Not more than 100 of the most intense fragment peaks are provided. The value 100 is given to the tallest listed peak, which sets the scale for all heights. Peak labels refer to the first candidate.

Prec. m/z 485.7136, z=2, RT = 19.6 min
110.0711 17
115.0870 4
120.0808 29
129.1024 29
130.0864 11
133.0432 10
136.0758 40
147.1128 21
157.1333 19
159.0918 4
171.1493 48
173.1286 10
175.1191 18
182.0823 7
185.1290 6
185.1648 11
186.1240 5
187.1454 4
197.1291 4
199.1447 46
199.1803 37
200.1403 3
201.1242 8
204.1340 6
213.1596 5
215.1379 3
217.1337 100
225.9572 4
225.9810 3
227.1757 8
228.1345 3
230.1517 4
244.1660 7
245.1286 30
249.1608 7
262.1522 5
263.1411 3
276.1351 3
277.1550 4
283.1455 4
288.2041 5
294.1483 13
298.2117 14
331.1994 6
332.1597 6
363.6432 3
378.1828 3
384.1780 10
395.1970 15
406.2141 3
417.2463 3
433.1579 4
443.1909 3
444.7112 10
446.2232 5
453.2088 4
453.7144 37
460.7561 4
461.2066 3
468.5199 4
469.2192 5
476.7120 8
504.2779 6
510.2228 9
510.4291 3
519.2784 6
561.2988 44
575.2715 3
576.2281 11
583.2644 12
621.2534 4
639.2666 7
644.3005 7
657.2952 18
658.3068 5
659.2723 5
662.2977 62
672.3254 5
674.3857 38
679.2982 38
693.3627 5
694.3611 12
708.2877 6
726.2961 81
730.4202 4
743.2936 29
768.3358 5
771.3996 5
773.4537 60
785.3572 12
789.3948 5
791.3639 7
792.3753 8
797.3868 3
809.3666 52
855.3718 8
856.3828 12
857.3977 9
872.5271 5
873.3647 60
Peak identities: 217.1337 a2 | 726.2961 y6 | 662.2977 y6-CH4SO | 873.3647 y7 | 809.3666 y7-CH4SO | 453.7144 p-CH4SO++ | 245.1286 b2 | 120.0808 immonium F | 129.1024 y1-H2O | 147.1128 y1 | 395.1970 y3 | 294.1483 y2 | 130.0864 y1-NH3 | 576.2281 b5 | 510.2228 y4 | 476.7120 p-H2O++ | 639.2666 y5 | 332.1597 b3 | 331.1994 y3-CH4SO | 708.2877 y6-H2O | 446.2232 y4-CH4SO | 659.2723 b6-H2O | 230.1517 y2-CH4SO | 433.1579 SEDT internal | 621.2534 y5-H2O | 461.2066 b4 | 443.1909 b4-H2O | 276.1351 y2-H2O | 575.2715 y5-CH4SO
Best match: PFSEDTM(+15.99)K, 99%
Modifications: oxidation on M7
Intensity explained: 44%
Backbone bonds with an ion: 7 of 7
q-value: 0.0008
Measured neutral mass: 969.413 Da
Peptide ends: one end was not made by the enzyme

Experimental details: Sampled organism(s): Scophthalmus maximus. Sample details: material: liver lipid droplets; time: 48 hours post-injection; treatment: PBS injection (control). Proteolysis: trypsin. Instrument: Q Exactive HF; fragmentation: HCD.